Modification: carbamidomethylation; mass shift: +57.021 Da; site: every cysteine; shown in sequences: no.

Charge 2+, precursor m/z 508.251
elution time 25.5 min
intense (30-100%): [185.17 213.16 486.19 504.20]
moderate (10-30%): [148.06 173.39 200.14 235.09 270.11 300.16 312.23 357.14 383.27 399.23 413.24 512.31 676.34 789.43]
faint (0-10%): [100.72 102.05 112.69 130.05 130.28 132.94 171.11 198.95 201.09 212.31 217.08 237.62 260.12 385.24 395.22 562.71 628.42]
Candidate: VLVAEPGDSE (prob. 99%)
Calculated mass: 1014.4870 Da
Intensity explained: 72%
Cleavages seen: 6 of 9
Protein match: DNA-directed RNA polymerase subunit beta' (rpoC, A0A0D8FX28)
Protein positions: 1146-1155
Order not shown by the fragments: V1-L2, P6-D8
Ions assigned:
m/z 102.05: E immonium
m/z 130.05: y1-H2O+
m/z 148.06: y1+
m/z 171.11: int(VA)
m/z 185.17: a2+
m/z 201.09: int(AE)
m/z 213.16: b2+
m/z 217.08: y2-H2O+
m/z 235.09: y2+
m/z 270.11: int(PGD)
m/z 300.16: int(VAE)
m/z 312.23: b3+
m/z 357.14: int(PGDS)
m/z 383.27: b4+
m/z 413.24: int(LVAE)
m/z 486.19: y5-H2O+
m/z 504.20: y5+
m/z 512.31: b5+

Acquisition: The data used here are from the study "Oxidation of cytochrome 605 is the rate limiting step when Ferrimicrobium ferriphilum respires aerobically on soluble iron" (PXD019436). Species sampled: Ferrimicrobium acidiphilum DSM 19497. Cells lysed in 1% SDS with sonication, reduced with TCEP, alkylated with iodoacetamide, chloroform-methanol precipitated, trypsin digested, SepPak cleaned, basic reverse phase fractionated into 12 fractions; nano C18 LC on Orbitrap Fusion, DDA HCD. Sample conditions: run type: fraction series; strain: DSM 19497; material: cells; fraction: basic reverse phase fraction 01. Proteins were proteolysed with trypsin. Spectra from Orbitrap Fusion, fragmentation method HCD.